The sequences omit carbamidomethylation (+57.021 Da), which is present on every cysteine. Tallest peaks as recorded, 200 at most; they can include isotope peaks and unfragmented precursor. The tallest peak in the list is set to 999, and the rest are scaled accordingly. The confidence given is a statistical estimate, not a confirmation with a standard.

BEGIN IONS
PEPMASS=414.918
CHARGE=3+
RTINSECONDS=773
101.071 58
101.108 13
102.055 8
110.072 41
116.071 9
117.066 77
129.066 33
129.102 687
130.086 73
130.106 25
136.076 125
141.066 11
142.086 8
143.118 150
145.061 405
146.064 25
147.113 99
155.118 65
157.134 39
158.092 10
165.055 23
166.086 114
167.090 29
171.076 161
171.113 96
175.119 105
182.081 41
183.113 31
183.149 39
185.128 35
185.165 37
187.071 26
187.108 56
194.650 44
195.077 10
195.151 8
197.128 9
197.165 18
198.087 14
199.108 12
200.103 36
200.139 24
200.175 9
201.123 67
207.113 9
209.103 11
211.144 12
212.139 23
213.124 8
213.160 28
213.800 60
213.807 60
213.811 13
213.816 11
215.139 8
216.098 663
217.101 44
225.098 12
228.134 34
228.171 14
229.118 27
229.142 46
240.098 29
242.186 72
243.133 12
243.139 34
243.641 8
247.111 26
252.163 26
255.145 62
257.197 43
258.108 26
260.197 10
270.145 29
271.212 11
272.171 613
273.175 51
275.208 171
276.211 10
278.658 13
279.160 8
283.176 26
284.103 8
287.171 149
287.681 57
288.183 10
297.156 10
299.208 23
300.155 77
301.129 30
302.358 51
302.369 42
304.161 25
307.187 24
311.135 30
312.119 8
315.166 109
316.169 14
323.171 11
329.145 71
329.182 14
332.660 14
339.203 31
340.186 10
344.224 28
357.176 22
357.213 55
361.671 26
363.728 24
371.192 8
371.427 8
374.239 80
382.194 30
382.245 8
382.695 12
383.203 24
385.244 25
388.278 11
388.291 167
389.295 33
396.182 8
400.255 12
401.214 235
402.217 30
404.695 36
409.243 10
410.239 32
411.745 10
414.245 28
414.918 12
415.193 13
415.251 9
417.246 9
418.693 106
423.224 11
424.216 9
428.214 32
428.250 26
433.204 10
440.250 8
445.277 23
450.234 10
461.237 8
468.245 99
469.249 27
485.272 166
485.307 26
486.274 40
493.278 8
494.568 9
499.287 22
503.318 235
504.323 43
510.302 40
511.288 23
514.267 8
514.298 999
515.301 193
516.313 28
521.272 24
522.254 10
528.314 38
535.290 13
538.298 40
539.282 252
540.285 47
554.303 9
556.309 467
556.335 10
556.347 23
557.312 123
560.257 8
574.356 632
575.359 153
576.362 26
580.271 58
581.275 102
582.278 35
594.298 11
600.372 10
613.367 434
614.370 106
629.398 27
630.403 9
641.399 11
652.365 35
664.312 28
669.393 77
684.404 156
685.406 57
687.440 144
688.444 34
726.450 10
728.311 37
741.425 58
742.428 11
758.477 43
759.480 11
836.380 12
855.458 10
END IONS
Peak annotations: 101.071: imm Q; 101.108: a1; 102.055: imm E; 129.102: y1-H2O; 130.086: y1-NH3; 130.106: y1-H2O isotope; 147.113: y1; 194.650: y3(2+); 195.151: y3(2+) isotope; 200.175: a2; 211.144: b2-NH3; 228.171: b2; 243.139: b4(2+); 243.641: b4(2+) isotope; 252.163: y4(2+); 257.197: y2-H2O; 270.145: b5-NH3(2+); 275.208: y2; 276.211: y2 isotope; 278.658: b5(2+); 279.160: b5(2+) isotope; 287.681: y5(2+); 288.183: y5(2+) isotope; 300.155: LAD internal; 311.135: EQA-H2O internal; 329.145: EQA internal; 339.203: b3-H2O; 340.186: b3-NH3; 344.224: y6(2+); 357.176: VEQ internal; 357.213: b3; 371.192: ALAD internal; 388.291: y3; 389.295: y3 isotope; 409.243: p-NH3(3+); 414.918: p(3+); 415.251: p(3+) isotope; 428.214: VEQA internal; 428.250: ADIK internal; 468.245: b4-NH3; 469.249: b4-NH3 isotope; 485.272: b4; 485.307: y4-H2O; 486.274: b4 isotope; 499.287: y9-H2O(2+); 503.318: y4; 504.323: y4 isotope; 528.314: a5; 538.298: b5-H2O; 539.282: b5-NH3; 540.285: b5-NH3 isotope; 556.309: b5; 556.347: y5-H2O; 557.312: b5 isotope; 574.356: y5; 575.359: y5 isotope; 576.362: y5 2nd isotope; 641.399: a6; 652.365: b6-NH3; 669.393: b6; 687.440: y6; 688.444: y6 isotope; 758.477: y7; 759.480: y7 isotope; 855.458: b8
Sequences that fit: {"KVEQALADIKK": "confident, 99%"}
PTMs: none
Share of listed intensity explained: 38%
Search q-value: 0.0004

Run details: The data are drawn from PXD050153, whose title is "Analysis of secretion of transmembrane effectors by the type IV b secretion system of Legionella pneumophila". The sample under study is from Legionella pneumophila. The proteins were cleaved with trypsin. Tandem mass spectra were obtained on Q Exactive by means of HCD fragmentation.